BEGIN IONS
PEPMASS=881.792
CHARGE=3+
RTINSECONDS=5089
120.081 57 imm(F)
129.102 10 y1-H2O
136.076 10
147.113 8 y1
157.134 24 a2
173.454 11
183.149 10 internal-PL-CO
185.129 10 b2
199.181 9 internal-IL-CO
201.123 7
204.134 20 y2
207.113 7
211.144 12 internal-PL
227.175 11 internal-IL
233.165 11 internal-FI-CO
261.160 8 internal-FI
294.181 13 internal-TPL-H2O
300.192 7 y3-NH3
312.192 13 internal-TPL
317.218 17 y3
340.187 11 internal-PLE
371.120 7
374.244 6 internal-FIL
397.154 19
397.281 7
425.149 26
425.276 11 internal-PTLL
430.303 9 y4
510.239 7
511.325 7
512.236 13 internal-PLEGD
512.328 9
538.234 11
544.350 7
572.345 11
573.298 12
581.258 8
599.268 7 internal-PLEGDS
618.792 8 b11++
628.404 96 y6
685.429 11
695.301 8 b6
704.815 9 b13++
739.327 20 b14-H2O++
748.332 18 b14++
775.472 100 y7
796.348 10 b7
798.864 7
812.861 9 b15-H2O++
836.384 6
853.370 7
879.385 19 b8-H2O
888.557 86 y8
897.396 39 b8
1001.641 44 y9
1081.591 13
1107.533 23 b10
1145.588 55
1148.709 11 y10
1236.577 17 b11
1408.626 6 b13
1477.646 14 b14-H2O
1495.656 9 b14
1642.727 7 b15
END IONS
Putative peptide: AIDEEHTTPLEGDSFILFPTLLGK, probability 0.99
Modifications: none | Elemental formula: C121H187N27O39 | Share of listed intensity explained: 76% | Protein's organism: Sulfurospirillum multivorans | Observed mass: 2642.354 Da

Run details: Species listed for the study: Sulfurospirillum multivorans and Sulfurospirillum cavolei NBRC 109482. Cells lysed by bead mill; crude extract run briefly into SDS gel, band excised, reduced, alkylated, trypsin digested, ZipTip desalted; nano-LC C18 90 min gradient, Orbitrap Fusion DDA with HCD. The enzyme used for digestion was trypsin. Instrument used: Orbitrap Fusion. Fragmentation used: HCD.